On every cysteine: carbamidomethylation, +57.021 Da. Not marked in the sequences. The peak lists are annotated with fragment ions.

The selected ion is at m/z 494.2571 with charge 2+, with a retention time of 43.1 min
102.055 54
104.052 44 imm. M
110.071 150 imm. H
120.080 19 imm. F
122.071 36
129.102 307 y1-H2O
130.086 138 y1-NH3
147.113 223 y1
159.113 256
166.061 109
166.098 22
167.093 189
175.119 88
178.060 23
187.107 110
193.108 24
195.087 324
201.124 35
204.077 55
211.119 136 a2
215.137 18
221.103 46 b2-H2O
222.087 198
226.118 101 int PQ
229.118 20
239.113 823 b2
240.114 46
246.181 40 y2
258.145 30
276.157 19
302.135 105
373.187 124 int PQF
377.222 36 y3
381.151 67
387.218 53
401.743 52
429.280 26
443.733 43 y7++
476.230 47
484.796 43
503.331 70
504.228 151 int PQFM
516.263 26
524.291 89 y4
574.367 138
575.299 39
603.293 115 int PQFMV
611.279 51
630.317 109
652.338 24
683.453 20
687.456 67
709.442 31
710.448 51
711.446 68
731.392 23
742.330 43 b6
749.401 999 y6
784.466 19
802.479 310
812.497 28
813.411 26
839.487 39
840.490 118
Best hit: THPQFMVK (prob. 0.99)
Molecular formula: C45H70N12O11S
Bonds covered: 6 of 7
Likely co-fragmented peptide: SVDLATVKR [z=2] - 175.119 = y1, 187.107 = b2, 302.135 = b3, 503.331 = y4, 574.367 = y5, 802.479 = y7

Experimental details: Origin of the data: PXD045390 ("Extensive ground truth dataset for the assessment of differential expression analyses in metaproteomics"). The digest was prepared with trypsin. Which instrument and fragmentation? Orbitrap Exploris 480 and HCD.